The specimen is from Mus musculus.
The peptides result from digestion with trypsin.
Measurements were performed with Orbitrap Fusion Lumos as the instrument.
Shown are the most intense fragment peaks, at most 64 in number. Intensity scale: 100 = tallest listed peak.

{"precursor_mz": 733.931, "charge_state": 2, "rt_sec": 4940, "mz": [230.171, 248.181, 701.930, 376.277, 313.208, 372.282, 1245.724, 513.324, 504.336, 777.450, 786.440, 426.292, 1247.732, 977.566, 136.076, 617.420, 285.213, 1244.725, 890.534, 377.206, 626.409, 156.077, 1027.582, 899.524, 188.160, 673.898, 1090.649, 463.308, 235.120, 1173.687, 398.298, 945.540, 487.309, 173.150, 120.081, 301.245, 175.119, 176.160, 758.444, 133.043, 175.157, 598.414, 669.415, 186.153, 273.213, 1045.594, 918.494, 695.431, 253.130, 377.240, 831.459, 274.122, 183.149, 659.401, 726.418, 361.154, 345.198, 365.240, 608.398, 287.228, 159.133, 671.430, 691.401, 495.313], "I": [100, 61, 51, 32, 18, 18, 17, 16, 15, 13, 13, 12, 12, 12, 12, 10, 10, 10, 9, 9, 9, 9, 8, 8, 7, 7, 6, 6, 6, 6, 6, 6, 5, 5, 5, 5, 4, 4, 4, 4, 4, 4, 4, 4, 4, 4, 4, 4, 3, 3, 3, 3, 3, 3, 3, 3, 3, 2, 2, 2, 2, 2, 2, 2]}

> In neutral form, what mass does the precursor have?
1465.847 Da. Working: subtract the proton mass 1.00728 from the m/z, then multiply by 2.

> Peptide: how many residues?
Number of residues: 8.

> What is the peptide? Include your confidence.
(tmt)-M(ox)ISLC(cam)LQK(tmt), probability 99%

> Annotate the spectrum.
376.277 [y1], 504.336 [y2], 617.420 [y3], 777.450 [y4], 890.534 [y5], 977.566 [y6], 1090.649 [y7], 377.206 [b1], 487.309 [y2-NH3], 426.292 [b2-CH4SO], 513.324 [b3-CH4SO], 626.409 [b4-CH4SO], 786.440 [b5-CH4SO], 899.524 [b6-CH4SO], 1027.582 [b7-CH4SO], 701.930 [prec-CH4SO 2+], 133.043 [Imm-C(cam)], 230.171 [tag ion]

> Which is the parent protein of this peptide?
Serine/threonine-protein kinase OSR1 (Oxsr1, Q6P9R2), residues 267 to 274; the same sequence is also encoded elsewhere (other genes: 1).

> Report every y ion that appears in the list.
y1, y2, y3, y4, y5, y6 and y7.

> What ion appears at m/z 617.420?
m/z 617.420 is labelled y3, which refers to the last 3 residues (LQK), charge 1+.

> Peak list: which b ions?
b1.